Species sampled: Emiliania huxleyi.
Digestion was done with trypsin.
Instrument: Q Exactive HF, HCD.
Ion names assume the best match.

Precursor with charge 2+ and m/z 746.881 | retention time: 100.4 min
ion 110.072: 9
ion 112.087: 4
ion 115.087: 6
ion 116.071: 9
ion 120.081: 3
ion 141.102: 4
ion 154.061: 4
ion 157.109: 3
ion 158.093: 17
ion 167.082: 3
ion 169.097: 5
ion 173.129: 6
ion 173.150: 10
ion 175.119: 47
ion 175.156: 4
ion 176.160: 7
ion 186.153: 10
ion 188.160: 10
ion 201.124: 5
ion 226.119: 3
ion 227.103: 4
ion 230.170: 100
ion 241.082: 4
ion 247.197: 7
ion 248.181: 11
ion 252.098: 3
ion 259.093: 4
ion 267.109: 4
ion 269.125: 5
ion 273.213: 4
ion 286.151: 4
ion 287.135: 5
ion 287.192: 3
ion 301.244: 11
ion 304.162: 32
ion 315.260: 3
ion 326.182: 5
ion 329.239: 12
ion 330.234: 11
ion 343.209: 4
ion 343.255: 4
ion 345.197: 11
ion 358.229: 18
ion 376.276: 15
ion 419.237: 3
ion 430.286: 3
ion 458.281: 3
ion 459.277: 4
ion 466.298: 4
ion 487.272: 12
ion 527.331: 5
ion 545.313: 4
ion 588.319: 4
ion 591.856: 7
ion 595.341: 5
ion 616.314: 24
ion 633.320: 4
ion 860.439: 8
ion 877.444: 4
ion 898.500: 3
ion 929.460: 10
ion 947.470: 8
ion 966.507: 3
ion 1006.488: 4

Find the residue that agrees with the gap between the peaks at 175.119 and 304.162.
The interval measures 129.043 and matches glutamate (E), residue mass 129.043.

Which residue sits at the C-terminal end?
Arginine (R)

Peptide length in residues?
Residues: 10.

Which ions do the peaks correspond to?
- y1, 175.119
- y2, 304.162
- y5, 633.320
- y7, 877.444
- y8, 1006.488
- b1, 358.229
- b2, 487.272
- b3, 616.314
- b5, 860.439
- b6, 947.470
- y1-18, 157.109
- y1-17, 158.093
- y2-18, 286.151
- y2-17, 287.135
- b6-18, 929.460
- a1, 330.234
- a2, 459.277
- a3, 588.319
- immonium R-17, 112.087
- cleaved tag, 230.170

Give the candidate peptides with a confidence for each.
[TMT6plex]-QEEMLSLEER (confidence 0.99)

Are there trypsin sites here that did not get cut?
Missed cleavages: none.

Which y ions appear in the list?
y1, y2, y5, y7 and y8.

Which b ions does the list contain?
b1, b2, b3, b5 and b6.

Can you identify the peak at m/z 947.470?
Ion: b6. m/z: 947.470. Corresponds to the first 6 residues (QEEMLS), charge 1+.